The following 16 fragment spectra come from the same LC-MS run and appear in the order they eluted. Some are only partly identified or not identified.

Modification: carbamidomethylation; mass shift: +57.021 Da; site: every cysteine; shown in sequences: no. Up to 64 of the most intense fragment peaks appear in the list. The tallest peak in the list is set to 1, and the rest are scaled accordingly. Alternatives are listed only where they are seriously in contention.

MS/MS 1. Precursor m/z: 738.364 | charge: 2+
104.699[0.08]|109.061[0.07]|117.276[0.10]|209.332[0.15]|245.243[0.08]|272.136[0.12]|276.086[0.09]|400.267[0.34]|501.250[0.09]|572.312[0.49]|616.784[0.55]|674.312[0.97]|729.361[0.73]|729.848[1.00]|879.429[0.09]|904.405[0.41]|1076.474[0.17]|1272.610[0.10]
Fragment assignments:
ion	m/z
y3	400.267
y5	572.312
b2	272.136
b9	904.405
b11	1076.474
b12++	616.784
parent-H2O++	729.361
parent-NH3++	729.848
Best candidate: RDSSGGTKDGDRPK, 90%
Share of listed intensity explained: 68%
Protein match: 5'-AMP-activated protein kinase subunit beta-1 (PRKAB1, Q9Y478)

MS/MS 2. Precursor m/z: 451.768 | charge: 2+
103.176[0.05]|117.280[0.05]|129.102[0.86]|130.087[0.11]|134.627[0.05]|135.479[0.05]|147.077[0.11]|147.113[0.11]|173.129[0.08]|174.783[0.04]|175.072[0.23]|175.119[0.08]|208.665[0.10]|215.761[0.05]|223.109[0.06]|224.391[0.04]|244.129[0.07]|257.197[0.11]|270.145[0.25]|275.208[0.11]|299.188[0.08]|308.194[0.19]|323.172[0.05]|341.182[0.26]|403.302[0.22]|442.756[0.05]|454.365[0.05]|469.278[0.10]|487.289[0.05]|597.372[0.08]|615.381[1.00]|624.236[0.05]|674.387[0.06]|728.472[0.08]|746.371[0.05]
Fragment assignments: no ion series assigned
Best candidate: unknown

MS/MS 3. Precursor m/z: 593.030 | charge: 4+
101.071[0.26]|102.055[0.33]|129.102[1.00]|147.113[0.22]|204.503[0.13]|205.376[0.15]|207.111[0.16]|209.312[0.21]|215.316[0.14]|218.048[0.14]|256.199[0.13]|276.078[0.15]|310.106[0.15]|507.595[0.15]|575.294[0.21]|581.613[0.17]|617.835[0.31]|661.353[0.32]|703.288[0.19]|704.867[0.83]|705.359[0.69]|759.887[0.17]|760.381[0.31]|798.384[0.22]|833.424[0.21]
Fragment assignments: no ion series assigned
Best candidate: unassigned

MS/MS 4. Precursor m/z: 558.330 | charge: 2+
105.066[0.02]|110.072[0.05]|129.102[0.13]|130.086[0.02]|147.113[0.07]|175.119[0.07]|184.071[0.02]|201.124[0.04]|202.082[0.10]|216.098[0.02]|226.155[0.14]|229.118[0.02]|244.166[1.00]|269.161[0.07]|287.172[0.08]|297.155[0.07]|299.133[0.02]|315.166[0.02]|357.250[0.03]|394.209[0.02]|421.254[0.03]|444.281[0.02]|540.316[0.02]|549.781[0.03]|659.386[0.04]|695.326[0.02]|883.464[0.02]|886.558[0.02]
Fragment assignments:
ion	m/z
y1	147.113
y2	244.166
b3	287.172
y1-H2O	129.102
y1-NH3	130.086
y2-H2O	226.155
b3-H2O	269.161
Best candidate: KASRSVGSVPK, 60%

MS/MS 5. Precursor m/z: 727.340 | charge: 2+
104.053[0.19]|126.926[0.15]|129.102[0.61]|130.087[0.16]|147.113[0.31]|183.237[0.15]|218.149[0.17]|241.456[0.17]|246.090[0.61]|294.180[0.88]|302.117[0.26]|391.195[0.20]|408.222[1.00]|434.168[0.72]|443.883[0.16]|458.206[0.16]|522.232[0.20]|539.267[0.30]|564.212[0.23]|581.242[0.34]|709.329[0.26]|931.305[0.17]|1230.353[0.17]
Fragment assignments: no ion series assigned
Best candidate: none found

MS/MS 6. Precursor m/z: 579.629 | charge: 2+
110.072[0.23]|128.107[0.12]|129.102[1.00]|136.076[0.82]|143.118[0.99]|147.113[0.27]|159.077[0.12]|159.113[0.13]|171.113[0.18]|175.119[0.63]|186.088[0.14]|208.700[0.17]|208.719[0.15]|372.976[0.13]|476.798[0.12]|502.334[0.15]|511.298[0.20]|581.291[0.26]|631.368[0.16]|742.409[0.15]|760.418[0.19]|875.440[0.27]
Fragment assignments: no ion series assigned
Best candidate: not identified

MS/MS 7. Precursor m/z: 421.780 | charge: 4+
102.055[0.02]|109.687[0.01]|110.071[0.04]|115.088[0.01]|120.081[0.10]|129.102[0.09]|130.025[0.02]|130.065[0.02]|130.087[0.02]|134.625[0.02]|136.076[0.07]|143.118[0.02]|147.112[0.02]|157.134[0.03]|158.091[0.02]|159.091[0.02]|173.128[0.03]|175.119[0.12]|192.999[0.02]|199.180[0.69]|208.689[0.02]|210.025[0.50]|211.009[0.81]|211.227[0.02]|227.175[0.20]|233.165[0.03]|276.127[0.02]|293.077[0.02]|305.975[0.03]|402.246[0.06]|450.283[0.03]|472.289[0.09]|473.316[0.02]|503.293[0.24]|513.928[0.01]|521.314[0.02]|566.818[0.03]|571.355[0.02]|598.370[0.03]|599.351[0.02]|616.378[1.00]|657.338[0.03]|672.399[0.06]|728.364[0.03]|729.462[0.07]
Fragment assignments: no ion series assigned
Best candidate: no peptide assigned

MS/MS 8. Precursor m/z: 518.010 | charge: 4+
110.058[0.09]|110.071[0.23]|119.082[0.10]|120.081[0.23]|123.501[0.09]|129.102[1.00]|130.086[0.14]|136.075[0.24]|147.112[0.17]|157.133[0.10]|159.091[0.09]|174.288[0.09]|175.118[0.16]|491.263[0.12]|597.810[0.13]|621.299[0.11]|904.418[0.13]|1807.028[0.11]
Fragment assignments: no ion series assigned
Best candidate: unknown

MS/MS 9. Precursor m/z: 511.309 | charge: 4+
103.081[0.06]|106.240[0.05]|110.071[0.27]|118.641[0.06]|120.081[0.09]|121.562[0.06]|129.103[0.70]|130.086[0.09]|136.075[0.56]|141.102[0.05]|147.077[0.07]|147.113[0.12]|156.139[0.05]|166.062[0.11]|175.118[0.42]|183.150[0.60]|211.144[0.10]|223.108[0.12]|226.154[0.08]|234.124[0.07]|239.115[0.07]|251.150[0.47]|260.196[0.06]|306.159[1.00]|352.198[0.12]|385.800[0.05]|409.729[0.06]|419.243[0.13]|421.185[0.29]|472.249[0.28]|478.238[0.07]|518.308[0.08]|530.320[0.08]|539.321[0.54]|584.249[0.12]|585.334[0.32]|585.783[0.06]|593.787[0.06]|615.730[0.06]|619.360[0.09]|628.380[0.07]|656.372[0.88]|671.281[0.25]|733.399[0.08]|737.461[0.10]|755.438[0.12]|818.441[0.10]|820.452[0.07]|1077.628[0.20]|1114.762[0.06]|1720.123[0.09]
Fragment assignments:
ion	m/z
y1	147.113
y2	260.196
y6	737.461
y9	1077.628
y9++	539.321
b4	472.249
b5	585.334
b6	656.372
b7	755.438
y1-H2O	129.103
y1-NH3	130.086
y9-H2O++	530.320
internal PKDH	478.238
imm. H	110.071
Best candidate: LRSDIAVPIPKDHQVLIK, 90%
Share of listed intensity explained: 39%
Protein match: Quinone oxidoreductase (CRYZ, Q08257)

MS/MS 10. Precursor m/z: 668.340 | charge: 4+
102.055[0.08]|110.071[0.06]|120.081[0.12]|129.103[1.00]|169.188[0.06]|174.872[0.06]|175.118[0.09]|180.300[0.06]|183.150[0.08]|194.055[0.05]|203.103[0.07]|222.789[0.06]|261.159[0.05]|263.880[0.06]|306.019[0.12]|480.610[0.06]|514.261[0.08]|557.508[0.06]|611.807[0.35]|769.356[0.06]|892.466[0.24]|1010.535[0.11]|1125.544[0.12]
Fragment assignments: no ion series assigned
Best candidate: unidentified

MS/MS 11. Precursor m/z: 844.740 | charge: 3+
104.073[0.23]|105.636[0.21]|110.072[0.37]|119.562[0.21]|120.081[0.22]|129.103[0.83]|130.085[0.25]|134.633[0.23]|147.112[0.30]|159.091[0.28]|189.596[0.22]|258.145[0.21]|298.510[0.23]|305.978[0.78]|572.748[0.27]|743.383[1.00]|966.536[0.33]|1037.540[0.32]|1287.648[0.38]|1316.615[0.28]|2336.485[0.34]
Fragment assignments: no ion series assigned
Best candidate: no confident match

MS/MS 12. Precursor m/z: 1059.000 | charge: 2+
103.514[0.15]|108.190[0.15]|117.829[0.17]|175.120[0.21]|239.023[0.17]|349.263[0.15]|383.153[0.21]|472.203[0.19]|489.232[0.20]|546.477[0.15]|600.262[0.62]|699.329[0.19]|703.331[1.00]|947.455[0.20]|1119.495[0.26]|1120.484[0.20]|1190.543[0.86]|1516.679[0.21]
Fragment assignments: no ion series assigned
Best candidate: unknown

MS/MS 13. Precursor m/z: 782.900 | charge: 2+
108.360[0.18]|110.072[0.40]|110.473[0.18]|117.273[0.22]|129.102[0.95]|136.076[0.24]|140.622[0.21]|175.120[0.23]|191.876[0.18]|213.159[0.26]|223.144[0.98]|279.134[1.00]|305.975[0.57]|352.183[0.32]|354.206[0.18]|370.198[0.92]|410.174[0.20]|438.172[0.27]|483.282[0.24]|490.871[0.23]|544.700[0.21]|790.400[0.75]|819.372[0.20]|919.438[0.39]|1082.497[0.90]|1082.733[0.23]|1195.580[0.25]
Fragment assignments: no ion series assigned
Best candidate: no reliable match

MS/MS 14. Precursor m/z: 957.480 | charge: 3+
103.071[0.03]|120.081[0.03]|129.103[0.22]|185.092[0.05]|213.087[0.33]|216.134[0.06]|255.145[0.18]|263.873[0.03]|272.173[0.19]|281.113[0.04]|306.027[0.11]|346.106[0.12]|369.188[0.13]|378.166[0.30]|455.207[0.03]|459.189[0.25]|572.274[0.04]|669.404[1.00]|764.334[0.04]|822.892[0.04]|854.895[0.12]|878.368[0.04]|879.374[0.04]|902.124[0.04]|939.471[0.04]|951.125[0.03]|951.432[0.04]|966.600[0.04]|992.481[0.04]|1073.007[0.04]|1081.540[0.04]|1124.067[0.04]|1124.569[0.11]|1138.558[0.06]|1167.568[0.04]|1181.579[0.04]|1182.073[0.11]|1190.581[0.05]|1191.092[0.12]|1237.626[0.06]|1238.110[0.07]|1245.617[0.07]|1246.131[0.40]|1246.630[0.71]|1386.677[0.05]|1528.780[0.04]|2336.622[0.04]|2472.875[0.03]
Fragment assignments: no ion series assigned
Best candidate: no peptide assigned

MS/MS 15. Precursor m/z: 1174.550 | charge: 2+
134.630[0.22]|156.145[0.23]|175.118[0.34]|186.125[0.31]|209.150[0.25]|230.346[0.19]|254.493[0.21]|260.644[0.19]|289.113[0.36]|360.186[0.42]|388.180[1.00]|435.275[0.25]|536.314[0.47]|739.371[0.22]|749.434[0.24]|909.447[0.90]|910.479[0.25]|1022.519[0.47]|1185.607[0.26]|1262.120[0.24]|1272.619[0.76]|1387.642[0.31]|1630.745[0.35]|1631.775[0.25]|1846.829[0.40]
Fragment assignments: no ion series assigned
Best candidate: none found

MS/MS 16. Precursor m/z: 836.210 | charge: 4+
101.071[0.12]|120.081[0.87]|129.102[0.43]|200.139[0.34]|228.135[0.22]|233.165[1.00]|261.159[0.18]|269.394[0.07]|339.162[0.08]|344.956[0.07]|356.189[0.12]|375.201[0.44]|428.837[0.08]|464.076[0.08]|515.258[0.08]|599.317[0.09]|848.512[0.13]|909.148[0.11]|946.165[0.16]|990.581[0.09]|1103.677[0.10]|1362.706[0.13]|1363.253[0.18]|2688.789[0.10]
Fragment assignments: no ion series assigned
Best candidate: not identified

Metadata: Source species: Homo sapiens. The sample: run type: fraction series; material: kidney cortex biopsy, pooled; fraction: gel slice 16. For digestion, trypsin was used. Mass spectrometer used: Q Exactive HF.